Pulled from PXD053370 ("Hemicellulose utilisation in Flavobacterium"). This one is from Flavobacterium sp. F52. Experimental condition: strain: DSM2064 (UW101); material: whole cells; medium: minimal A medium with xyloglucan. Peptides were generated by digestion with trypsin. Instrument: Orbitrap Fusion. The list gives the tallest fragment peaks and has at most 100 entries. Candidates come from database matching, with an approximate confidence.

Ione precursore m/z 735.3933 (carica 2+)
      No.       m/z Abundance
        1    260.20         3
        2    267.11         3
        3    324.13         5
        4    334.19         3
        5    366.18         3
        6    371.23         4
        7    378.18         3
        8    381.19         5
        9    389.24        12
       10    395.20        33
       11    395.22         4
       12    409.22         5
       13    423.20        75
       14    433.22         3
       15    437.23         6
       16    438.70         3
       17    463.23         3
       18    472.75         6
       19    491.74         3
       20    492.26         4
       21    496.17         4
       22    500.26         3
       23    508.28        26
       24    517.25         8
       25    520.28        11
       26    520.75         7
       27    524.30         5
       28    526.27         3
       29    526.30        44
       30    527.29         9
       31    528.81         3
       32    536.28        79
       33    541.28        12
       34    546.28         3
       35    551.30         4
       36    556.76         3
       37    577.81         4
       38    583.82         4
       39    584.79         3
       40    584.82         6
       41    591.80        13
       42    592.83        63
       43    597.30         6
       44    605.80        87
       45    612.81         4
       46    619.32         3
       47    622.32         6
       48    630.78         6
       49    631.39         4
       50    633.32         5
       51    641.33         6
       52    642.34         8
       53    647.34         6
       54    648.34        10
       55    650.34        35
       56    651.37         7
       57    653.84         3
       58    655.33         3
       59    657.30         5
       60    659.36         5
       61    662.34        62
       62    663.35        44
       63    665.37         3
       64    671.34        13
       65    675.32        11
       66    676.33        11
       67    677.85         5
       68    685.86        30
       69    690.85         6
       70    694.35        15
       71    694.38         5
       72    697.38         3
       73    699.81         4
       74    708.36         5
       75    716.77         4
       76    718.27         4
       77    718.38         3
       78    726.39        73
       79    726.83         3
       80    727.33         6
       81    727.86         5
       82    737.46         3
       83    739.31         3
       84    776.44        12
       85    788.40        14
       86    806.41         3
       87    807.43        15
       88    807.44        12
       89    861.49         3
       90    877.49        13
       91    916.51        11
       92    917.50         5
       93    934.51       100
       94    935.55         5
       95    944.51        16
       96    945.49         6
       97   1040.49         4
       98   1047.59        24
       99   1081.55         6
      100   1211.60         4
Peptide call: VADHIGTIHHEIK
ID confidence: 70%
Other possibilities: VADHLGTIHHEIK (25%)
Measured neutral mass: 1468.772 Da
Marked peaks under the best match:
260.20 y2
267.11 int HE
324.13 int ADH
366.18 int DHI
371.23 y3-H2O
389.24 y3
395.20 a4
423.20 b4
472.75 b9²⁺
508.28 y4-H2O
517.25 int IHHE
524.30 y9²⁺
526.30 y4
536.28 b5
541.28 b10²⁺
583.82 y10-H2O²⁺
592.83 y10²⁺
605.80 b11²⁺
641.33 y11-H2O²⁺
650.34 y11²⁺
662.34 b12²⁺
663.35 y5
676.33 b7-H2O
685.86 y12²⁺
694.35 b7
726.39 precursor-H2O²⁺
776.44 y6
807.43 b8
877.49 y7
916.51 y8-H2O
934.51 y8
1047.59 y9
1081.55 b10